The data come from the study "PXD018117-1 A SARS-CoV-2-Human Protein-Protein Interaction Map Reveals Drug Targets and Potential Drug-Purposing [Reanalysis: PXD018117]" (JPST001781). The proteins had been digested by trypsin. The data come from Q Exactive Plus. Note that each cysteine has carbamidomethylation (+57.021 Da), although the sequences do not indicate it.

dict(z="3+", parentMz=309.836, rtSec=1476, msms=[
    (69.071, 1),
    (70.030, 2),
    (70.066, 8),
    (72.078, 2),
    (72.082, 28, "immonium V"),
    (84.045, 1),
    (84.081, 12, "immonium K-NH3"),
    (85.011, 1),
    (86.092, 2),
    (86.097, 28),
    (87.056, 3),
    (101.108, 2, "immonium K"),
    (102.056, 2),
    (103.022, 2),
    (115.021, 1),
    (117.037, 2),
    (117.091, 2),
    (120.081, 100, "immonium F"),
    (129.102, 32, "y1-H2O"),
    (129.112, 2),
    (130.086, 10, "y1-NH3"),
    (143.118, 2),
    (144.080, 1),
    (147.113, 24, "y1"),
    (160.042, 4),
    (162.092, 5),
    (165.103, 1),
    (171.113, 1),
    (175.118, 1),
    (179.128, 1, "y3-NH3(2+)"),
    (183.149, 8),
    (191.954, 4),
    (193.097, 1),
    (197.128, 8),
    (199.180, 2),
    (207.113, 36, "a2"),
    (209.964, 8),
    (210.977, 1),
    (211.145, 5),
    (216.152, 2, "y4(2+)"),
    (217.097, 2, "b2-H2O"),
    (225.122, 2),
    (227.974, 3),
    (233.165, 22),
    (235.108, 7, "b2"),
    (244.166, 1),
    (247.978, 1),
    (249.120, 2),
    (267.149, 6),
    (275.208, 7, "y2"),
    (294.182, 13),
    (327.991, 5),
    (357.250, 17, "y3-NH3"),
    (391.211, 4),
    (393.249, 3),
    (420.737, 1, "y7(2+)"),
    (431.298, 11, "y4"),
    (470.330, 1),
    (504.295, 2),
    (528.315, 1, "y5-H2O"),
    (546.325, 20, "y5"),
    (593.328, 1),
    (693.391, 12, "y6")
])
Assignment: SFFDGVKK (high)
Mods: none; Formula: C44H66N10O12; Intensity explained: 65%; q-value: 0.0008; Measured neutral mass: 926.486 Da